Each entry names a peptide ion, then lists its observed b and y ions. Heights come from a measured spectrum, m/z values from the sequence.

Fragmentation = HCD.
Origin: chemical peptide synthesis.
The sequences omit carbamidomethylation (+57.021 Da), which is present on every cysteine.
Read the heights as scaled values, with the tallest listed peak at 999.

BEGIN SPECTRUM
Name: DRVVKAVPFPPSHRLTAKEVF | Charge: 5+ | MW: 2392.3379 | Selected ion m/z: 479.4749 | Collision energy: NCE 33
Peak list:
166.086 : 344 y1
265.155 : 116 y2
272.135 : 54 b2
299.687 : 13 b5^2
335.206 : 109 b6^2
367.545 : 10 y9^3
371.204 : 41 b3
384.740 : 999 b7^2
394.197 : 16 y3
428.907 : 49 y11^3
433.266 : 468 b8^2
461.258 : 323 y12^3
470.272 : 294 b4
482.285 : 14 y8^2
506.801 : 704 b9^2
510.281 : 10 y13^3
522.292 : 32 y4
542.631 : 15 y14^3
550.814 : 140 y9^2
555.327 : 8 b10^2
593.329 : 24 y5
594.330 : 123 y10^2
598.367 : 187 b5
642.857 : 703 y11^2
667.390 : 14 b18^3
669.404 : 91 b6
691.383 : 399 y12^2
694.377 : 10 y6
710.404 : 9 b19^3
764.917 : 8 y13^2
768.473 : 116 b7
963.562 : 7 y8
1100.621 : 9 y9
1187.653 : 7 y10
1284.706 : 9 y11
END SPECTRUM

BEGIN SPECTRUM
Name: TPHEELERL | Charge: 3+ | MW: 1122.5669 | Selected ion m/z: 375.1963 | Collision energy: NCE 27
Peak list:
132.102 : 32 y1
233.108 : 32 b4^2
265.668 : 32 y4^2
288.203 : 162 y2
297.630 : 39 b5^2
336.167 : 57 b3
417.246 : 622 y3
463.241 : 999 y7^2
465.209 : 101 b4
511.767 : 936 y8^2
530.330 : 351 y4
594.252 : 106 b5
659.372 : 273 y5
788.415 : 733 y6
925.474 : 152 y7
END SPECTRUM

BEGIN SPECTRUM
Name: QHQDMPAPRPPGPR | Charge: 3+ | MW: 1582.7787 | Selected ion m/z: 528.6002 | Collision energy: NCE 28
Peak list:
175.119 : 86 y1
266.125 : 119 b2
394.183 : 33 b3
472.775 : 492 y9^2
538.295 : 982 y10^2
595.809 : 488 y11^2
659.838 : 999 y12^2
728.367 : 37 y13^2
END SPECTRUM

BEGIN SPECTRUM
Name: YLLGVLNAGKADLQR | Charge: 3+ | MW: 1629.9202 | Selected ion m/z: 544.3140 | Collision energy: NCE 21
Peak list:
175.119 : 2 y1
277.155 : 261 b2
303.178 : 1 y2
365.714 : 1 y6^2
390.239 : 33 b3
394.225 : 2 y7^2
416.262 : 8 y3
429.743 : 3 y8^2
447.260 : 7 b4
486.765 : 14 y9^2
531.289 : 3 y4
543.307 : 69 y10^2
546.329 : 11 b5
592.841 : 35 y11^2
602.326 : 6 y5
608.340 : 1 b12^2
621.352 : 343 y12^2
659.413 : 2 b6
677.894 : 999 y13^2
730.421 : 1 y6
734.436 : 61 y14^2
787.442 : 4 y7
858.479 : 2 y8
972.522 : 3 y9
1085.606 : 1 y10
END SPECTRUM

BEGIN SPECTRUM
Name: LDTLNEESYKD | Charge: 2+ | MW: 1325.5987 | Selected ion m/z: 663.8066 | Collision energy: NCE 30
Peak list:
134.045 : 30 y1
229.118 : 748 b2
262.140 : 393 y2
330.166 : 564 b3
425.203 : 113 y3
442.685 : 14 y7^2
443.250 : 25 b4
499.227 : 23 y8^2
512.235 : 302 y4
549.751 : 68 y9^2
557.293 : 30 b5
607.265 : 8 y10^2
641.278 : 252 y5
686.336 : 33 b6
770.320 : 267 y6
815.378 : 18 b7
884.363 : 999 y7
902.410 : 19 b8
997.447 : 331 y8
1065.474 : 11 b9
1098.495 : 539 y9
1213.522 : 365 y10
END SPECTRUM

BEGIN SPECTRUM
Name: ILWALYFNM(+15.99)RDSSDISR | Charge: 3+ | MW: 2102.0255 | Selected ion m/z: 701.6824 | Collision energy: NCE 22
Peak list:
175.119 : 32 y1
227.175 : 230 b2
413.255 : 88 b3
484.292 : 123 b4
597.376 : 43 b5
598.770 : 41 y10^2
664.326 : 27 y6
672.304 : 175 y11^2
753.836 : 461 y12^2
810.378 : 371 y13^2
845.896 : 404 y14^2
938.936 : 999 y15^2
995.478 : 82 y16^2
END SPECTRUM

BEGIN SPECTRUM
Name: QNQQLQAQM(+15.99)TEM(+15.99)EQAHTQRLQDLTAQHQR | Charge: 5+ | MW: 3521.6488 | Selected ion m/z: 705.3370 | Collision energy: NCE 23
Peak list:
175.119 : 37 y1
243.109 : 128 b2
284.651 : 27 y4^2
303.178 : 30 y2
370.694 : 543 y6^2
427.236 : 59 y7^2
440.236 : 51 y3
499.226 : 513 b4
568.295 : 46 y4
577.971 : 34 y14^3
601.650 : 37 y15^3
612.310 : 394 b5
639.332 : 19 y5
644.337 : 29 y16^3
736.363 : 250 y18^3
740.369 : 405 b6
740.380 : 405 y6
779.377 : 321 y19^3
797.924 : 43 y13^2
811.406 : 164 b7
813.059 : 931 y20^3
853.464 : 51 y7
862.071 : 999 y21^3
866.453 : 45 y14^2
904.757 : 305 y22^3
928.433 : 468 b23^3
928.436 : 468 y23^3
939.464 : 60 b8
971.123 : 47 y24^3
1051.504 : 58 y26^3
END SPECTRUM